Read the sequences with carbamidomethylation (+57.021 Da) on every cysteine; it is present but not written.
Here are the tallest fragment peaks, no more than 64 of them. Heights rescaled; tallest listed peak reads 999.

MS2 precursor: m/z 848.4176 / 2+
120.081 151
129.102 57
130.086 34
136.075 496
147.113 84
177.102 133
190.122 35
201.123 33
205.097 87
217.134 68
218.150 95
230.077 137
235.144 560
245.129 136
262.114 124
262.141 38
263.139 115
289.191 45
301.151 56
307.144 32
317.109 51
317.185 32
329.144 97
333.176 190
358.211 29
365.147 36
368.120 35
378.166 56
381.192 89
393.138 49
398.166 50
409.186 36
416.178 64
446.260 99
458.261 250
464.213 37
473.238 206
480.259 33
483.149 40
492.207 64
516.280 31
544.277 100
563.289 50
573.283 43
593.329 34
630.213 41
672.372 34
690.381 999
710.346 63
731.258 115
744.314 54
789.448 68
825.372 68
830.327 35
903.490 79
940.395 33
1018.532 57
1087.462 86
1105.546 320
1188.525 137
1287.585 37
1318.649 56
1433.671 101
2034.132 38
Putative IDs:
  YVDGGVSDNVPFIDAK	99%
Molecular formula: C76H114N18O26 | Monoisotopic mass: 1694.8152 Da | Precursor mass error: +3.2 ppm | Intensity explained: 67% | Observed mass: 1694.821 Da
Peak labels: 120.081 [immonium F] | 129.102 [y1-H2O] | 130.086 [y1-NH3] | 136.075 [immonium Y] | 147.113 [y1] | 201.123 [y2-NH3] | 218.150 [y2] | 230.077 [internal-DN] | 235.144 [a2] | 245.129 [b2-H2O] | 263.139 [b2] | 301.151 [internal-GGVS] | 317.109 [internal-SDN] | 329.144 [internal-DNV] | 333.176 [y3] | 358.211 [internal-PFI] | 378.166 [b3] | 416.178 [internal-VSDN] | 446.260 [y4] | 464.213 [a5] | 473.238 [internal-PFID] | 492.207 [b5] | 544.277 [y10-H2O(2+)] | 593.329 [y5] | 672.372 [y6-H2O] | 690.381 [y6] | 789.448 [y7] | 903.490 [y8] | 1105.546 [y10] | 1318.649 [y13]

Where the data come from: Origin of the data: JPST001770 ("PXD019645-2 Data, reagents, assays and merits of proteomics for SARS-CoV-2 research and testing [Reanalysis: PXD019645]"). enzyme=trypsin. Instrument of acquisition: Orbitrap Fusion Lumos.